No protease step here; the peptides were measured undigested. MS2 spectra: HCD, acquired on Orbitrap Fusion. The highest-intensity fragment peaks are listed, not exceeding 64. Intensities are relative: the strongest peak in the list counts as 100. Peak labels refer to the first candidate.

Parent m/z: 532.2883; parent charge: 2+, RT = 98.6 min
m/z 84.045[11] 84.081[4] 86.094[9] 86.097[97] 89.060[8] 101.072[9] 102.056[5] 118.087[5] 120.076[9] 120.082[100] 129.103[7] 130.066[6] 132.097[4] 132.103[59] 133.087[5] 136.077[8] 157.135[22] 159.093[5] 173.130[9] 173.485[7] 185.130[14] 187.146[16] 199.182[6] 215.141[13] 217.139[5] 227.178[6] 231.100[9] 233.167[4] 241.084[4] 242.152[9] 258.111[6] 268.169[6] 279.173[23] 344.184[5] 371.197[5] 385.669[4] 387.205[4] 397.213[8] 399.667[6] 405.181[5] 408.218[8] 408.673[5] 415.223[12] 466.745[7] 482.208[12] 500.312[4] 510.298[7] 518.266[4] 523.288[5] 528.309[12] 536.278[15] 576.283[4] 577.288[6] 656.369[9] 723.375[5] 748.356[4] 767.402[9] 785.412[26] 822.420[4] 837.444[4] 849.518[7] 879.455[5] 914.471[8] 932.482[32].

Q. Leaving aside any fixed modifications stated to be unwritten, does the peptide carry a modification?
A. No modifications to list.

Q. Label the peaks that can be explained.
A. 132.10 (y_1); 279.17 (y_2); 408.22 (y_3); 536.28 (y_4); 879.46 (y_7); 185.13 (b_2); 415.22 (b_4); 528.31 (b_5); 656.37 (b_6); 785.41 (b_7); 932.48 (b_8); 518.27 (y_4-H2O); 268.17 (b_3-H2O); 397.21 (b_4-H2O); 510.30 (b_5-H2O); 767.40 (b_7-H2O); 914.47 (b_8-H2O); 157.14 (a_2); 500.31 (a_5); 523.29 (precursor-H2O^2); 187.15 (LT-CO internal); 215.14 (LT internal); 231.10 (TE internal); 242.15 (IQ internal); 258.11 (QE internal); 344.18 (LTE internal); 371.20 (EIQ internal); 405.18 (QEF internal); 84.05 (imm(E-H2O)); 86.10 (imm(L/I)); 101.07 (imm(Q)); 102.06 (imm(E)); 120.08 (imm(F))

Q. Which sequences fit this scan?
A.
1. ALTEIQEFI, confident